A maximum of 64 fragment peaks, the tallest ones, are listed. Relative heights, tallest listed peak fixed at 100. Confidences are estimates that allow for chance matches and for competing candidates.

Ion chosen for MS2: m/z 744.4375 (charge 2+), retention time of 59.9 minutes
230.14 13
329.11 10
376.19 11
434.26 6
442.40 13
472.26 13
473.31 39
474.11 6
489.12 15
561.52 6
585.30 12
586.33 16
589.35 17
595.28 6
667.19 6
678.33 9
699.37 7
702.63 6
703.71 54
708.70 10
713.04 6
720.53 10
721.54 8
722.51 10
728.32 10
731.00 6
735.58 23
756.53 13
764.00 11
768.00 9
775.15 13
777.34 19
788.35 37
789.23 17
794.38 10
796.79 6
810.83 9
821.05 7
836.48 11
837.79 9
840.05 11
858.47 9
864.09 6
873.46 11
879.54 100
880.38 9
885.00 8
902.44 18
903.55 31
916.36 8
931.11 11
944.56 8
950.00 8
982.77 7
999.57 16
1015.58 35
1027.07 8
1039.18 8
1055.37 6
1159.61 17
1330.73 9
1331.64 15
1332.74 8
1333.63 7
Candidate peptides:
#1 [+229.1629]-VC[+57.0215]PISSAAPK[+229.1629] (confidence 99%)
PTMs: a TMT 6/10/11-plex tag on the N-terminus, carbamidomethylation on C2 and a TMT 6/10/11-plex tag on K10; Molecular formula: C60[13C]8H116N14[15N]2O18S; Monoisotopic mass: 1486.8583 Da; Neutral mass: 1486.860 Da; Residues the ladder does not order: none
Ion assignments:
y2+ 473.31
b8+ 1015.58
parent-H2O++ 735.58
y7+ 902.44
y9+ 1159.61
b3+ 586.33
y8+ 999.57
b2+ 489.12
b2-NH3+ 472.26
y1+ 376.19
b6+ 873.46
b1+ 329.11
b7+ 944.56
b4+ 699.37
y2+ isotope 474.11

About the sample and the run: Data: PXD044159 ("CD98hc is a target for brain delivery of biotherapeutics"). Material from Homo sapiens was analysed. Peptides were produced with trypsin as the protease. Precursors were fragmented using CID; instrument: Orbitrap Fusion. Fragment masses are of low resolution, good to about 0.5 m/z.